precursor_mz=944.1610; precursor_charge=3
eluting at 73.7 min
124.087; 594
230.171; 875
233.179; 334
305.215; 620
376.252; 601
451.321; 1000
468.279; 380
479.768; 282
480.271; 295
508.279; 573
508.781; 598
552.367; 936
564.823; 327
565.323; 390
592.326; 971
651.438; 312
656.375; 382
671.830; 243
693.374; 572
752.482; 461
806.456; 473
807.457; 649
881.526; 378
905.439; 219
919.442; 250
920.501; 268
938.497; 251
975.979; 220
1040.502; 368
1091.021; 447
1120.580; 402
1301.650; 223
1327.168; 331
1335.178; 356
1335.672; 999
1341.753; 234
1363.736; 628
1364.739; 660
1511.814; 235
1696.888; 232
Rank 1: [+304.2071]-ATDTINSQGQFPSYLETVTK[+304.2071] plus a sodium ion in place of a proton (+21.982 Da), site not determined (fairly high)
From protein: Dynein axonemal assembly factor 5 (DNAAF5, Q86Y56)
Precursor neutral mass: 2829.461 Da
Marked peaks:
mz,ion
305.215,cleaved tag
376.252,b1
451.321,y1
552.367,y2
592.326,b3
651.438,y3
693.374,b4
752.482,y4
806.456,b5
920.501,b6
1363.736,y9
1364.739,y9 13C

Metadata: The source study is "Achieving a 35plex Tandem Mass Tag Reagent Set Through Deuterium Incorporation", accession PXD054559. Taxonomy: Homo sapiens. Conditions of this sample: material: cells. The protease used was trypsin. Fragment ions were generated by HCD.